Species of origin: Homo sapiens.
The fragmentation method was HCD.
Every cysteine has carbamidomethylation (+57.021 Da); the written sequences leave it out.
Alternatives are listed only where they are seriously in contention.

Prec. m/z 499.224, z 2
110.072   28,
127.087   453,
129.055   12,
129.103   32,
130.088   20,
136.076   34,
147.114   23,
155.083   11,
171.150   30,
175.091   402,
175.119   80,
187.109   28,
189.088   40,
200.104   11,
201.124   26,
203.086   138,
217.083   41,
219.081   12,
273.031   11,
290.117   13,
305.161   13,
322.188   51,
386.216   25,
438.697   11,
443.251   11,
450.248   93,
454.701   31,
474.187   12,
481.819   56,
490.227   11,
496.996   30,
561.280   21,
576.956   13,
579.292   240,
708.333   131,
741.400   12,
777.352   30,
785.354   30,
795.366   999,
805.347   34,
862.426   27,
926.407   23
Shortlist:
#1 AMSEEQFR | near certain
Chemical formula: C41H64N12O15S
Cleavages seen: 7 of 7
Taxon: Homo sapiens
Observed mass: 996.433 Da
Order not fixed by the main ion series: none
Assignments:
mz,ion
795.37,y6+
175.09,a2+
579.29,y4+
203.09,b2+
708.33,y5+
450.25,y3+
175.12,y1+
322.19,y2+
217.08,internal-SE
189.09,internal-SE-CO
454.70,y7-H2O++
777.35,y6-H2O+
926.41,y7+
561.28,y4-H2O+
305.16,y2-NH3+
290.12,b3+
219.08,internal-MS
474.19,internal-SEEQ